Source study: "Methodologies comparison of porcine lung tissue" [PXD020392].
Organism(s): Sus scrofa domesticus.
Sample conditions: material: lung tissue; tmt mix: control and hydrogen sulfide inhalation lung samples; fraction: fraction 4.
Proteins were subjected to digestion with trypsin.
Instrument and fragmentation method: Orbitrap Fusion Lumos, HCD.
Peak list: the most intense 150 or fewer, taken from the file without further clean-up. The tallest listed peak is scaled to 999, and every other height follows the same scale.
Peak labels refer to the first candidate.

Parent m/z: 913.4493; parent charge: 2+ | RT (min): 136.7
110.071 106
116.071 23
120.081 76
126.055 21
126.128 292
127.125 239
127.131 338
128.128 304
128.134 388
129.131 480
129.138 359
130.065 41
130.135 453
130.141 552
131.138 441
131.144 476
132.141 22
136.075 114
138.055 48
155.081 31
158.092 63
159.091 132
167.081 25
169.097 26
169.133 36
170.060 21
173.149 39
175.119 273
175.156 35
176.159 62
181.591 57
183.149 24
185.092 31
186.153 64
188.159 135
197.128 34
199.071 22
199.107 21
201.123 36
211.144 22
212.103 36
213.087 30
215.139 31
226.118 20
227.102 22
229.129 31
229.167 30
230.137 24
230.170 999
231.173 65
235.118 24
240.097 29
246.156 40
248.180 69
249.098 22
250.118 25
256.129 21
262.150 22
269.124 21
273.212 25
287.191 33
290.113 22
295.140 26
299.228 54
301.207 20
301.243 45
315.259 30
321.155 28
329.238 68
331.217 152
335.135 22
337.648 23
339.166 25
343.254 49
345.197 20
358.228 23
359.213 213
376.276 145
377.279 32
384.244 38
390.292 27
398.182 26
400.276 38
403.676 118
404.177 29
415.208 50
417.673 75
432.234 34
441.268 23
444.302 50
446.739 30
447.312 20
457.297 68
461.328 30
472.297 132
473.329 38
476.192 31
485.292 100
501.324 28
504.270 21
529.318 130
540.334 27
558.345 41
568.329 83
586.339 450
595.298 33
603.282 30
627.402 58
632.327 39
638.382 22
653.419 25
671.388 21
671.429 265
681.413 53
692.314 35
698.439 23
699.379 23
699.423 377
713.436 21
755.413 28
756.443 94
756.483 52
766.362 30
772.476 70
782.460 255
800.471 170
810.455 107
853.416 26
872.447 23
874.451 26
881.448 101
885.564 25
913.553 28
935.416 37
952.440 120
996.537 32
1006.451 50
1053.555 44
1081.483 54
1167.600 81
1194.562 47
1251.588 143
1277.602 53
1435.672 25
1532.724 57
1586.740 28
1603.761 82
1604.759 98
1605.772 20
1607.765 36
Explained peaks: 175.119 is y1 +R | 246.156 is y2 +A | 432.234 is y3 +W | 595.298 is y4 +Y | 766.362 is y6 +GN | 952.440 is y7 +W | 1081.483 is y8 +E | 1194.562 is y9 +I | 384.244 is b2 +[TMT6plex]-PG | 485.292 is b3 +T | 632.327 is b4 +M[Oxidation] | 874.451 is b6 +IE | 158.092 is y1-NH3 | 229.129 is y2-NH3 | 415.208 is y3-NH3 | 692.314 is y5-NH3 | 935.416 is y7-NH3 | 1277.602 is y10-CH4SO | 1435.672 is y12-CH4SO | 568.329 is b4-CH4SO | 681.413 is b5-CH4SO | 810.455 is b6-CH4SO | 996.537 is b7-CH4SO | 1053.555 is b8-CH4SO | 1167.600 is b9-CH4SO | 299.228 is a1 | 457.297 is a3 | 881.448 is p-CH4SO++ | 136.075 is immonium Y | 159.091 is immonium W | 230.170 is cleaved tag | 126.128 is tag reporter | 127.125 is tag reporter | 127.131 is tag reporter | 128.128 is tag reporter | 128.134 is tag reporter | 129.131 is tag reporter | 129.138 is tag reporter | 130.135 is tag reporter | 130.141 is tag reporter | 131.138 is tag reporter | 131.144 is tag reporter | 132.141 is tag reporter iso1 | 231.173 is cleaved tag iso1
Candidate peptides:
1) [TMT6plex]-PGTM[Oxidation]IEWGNYWAR: 0.98
Chemical formula: C81[13C]4H121N20[15N]O22S
Precursor mass error: +1.1 ppm
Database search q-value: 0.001
Order not shown by the fragments: P1-G2, G8-N9